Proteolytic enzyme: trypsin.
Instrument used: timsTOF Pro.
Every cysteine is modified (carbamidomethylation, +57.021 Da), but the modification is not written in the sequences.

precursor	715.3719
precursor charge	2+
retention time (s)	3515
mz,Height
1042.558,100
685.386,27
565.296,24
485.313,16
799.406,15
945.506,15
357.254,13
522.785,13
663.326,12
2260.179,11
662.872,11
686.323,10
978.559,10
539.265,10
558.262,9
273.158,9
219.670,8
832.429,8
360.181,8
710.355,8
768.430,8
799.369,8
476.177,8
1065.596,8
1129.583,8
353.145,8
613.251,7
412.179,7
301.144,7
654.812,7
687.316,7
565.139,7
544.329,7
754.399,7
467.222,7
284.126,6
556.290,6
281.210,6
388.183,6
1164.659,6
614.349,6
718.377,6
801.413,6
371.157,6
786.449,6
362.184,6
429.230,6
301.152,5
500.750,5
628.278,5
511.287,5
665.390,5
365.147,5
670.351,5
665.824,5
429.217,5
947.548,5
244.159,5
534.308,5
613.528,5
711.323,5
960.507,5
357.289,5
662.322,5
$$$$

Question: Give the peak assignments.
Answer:
1042.558	y9
685.386	y6
565.296	y10(2+)
485.313	y4
945.506	y8
357.254	y3
978.559	y9-CH4SO
558.262	int(PLM[Oxidation]AE)
273.158	a3
832.429	y7
799.369	b8-NH3
476.177	int(M[Oxidation]AEQ)
1065.596	y10-CH4SO
1129.583	y10
467.222	b5-H2O
284.126	b3-NH3
556.290	y10-H2O(2+)
388.183	b4
1164.659	y11-CH4SO
614.349	y5
371.157	b4-NH3
301.152	b3
429.217	int(PLM[Oxidation]A)

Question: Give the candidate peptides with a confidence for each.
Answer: SNVSPLM[Oxidation]AEQLPK (0.99)